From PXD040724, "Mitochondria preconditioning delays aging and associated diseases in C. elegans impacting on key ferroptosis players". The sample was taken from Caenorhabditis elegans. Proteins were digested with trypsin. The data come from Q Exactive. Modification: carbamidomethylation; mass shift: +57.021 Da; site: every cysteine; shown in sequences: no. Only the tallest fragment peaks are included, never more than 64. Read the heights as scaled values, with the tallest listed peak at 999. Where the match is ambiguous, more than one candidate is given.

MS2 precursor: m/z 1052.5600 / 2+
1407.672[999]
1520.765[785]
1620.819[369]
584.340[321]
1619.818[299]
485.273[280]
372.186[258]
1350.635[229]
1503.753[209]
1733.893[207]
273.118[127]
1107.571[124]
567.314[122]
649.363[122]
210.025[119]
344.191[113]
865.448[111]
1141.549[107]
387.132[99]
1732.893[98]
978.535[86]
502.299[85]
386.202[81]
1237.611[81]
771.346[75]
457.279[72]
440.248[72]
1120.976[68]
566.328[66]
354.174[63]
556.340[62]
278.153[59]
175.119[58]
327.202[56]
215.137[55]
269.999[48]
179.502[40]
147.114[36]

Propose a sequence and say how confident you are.
GTNVLVIGNEELTDFEVVR
ID confidence: highly likely

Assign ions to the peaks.
y1 175.119, int(LT) 215.137, b3 273.118, int(NVL) 327.202, a4 344.191, b4-18 354.174, b4 372.186, a5 457.279, b5 485.273, y4 502.299, b6-18 566.328, b6-17 567.314, b6 584.340, y5 649.363, y7 865.448, y8 978.535, y9 1107.571, y11 1350.635, y12 1407.672, y13-17 1503.753, y13 1520.765, y14 1619.818, y14 M+1 1620.819, y15 1732.893